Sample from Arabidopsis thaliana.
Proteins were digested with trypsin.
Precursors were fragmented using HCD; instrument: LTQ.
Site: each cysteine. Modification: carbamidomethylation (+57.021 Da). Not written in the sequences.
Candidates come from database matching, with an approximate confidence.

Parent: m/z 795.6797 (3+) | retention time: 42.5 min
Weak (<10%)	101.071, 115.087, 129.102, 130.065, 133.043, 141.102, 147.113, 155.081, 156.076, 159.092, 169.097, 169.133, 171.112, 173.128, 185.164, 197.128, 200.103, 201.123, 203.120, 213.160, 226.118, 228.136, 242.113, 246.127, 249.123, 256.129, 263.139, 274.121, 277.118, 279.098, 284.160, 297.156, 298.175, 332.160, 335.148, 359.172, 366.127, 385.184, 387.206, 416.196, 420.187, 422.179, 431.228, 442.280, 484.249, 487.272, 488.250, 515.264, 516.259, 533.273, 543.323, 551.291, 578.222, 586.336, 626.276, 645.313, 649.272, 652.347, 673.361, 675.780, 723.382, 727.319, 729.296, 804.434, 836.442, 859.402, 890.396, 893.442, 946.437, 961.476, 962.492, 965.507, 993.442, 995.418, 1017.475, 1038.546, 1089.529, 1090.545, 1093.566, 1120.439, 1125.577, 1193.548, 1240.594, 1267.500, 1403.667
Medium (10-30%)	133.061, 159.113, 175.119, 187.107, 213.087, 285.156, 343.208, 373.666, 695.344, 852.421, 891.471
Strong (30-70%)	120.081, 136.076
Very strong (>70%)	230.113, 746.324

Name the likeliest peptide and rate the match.
LGNPDETYDDFTASLPANECR - 99%

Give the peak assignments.
imm. F = 120.081; imm. C(cam) = 133.043; imm. Y = 136.076; b2 = 171.112; y1 = 175.119; b3 = 285.156; internal SLP = 298.175; y2 = 335.148; y6^2 = 373.666; b6 = 626.276; y5 = 649.272; b7 = 727.319; y6-NH3 = 729.296; y6 = 746.324; y7 = 859.402; b8 = 890.396; y8 = 946.437; y9 = 1017.475; b10 = 1120.439; b11 = 1267.500

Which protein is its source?
Actin-depolymerizing factor 7 (ADF7, Q67ZM4), residues 44 to 64 (not unique: other genes encoding it, 1).